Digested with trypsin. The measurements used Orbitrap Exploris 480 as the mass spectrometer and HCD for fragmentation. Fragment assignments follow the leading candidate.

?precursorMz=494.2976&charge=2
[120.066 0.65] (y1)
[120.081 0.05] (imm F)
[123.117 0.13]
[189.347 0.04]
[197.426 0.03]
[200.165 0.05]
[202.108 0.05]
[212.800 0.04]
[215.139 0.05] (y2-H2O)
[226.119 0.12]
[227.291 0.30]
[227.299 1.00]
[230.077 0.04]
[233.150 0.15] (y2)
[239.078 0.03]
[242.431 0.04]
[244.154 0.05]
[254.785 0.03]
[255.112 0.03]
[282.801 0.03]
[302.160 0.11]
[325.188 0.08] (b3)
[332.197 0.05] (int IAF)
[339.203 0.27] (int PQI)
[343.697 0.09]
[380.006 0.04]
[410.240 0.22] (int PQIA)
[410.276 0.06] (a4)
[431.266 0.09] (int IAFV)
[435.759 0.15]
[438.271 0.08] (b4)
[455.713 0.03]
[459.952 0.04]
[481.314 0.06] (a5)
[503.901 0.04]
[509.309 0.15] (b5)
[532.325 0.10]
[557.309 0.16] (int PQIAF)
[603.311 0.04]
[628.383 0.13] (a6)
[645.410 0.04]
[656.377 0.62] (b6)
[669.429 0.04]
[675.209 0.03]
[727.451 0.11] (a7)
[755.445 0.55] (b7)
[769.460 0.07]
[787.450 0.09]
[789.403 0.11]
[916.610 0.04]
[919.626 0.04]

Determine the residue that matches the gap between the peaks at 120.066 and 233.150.
Gap 113.084: leucine or isoleucine (L/I), residue mass 113.084.

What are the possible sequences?
1) VPQIAFVIT (99%)